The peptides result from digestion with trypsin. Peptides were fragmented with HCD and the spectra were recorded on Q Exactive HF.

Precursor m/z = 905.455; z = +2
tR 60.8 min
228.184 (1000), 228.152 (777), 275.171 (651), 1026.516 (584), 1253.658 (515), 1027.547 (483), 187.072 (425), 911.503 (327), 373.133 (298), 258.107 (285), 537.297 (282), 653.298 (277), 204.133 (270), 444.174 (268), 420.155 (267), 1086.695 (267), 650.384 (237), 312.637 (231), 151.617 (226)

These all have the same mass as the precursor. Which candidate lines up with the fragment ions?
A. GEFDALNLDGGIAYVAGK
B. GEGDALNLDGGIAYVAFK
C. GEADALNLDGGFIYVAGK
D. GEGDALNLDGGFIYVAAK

GEADALNLDGGFIYVAGK, listed as C.

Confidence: firm
Annotation: y2+ = 204.133, y3+ = 275.171, y5+ = 537.297, y6+ = 650.384, y9+ = 911.503, y10+ = 1026.516, y12+ = 1253.658, b2+ = 187.072, b3+ = 258.107, b4+ = 373.133, b5+ = 444.174, b7-H2O+ = 653.298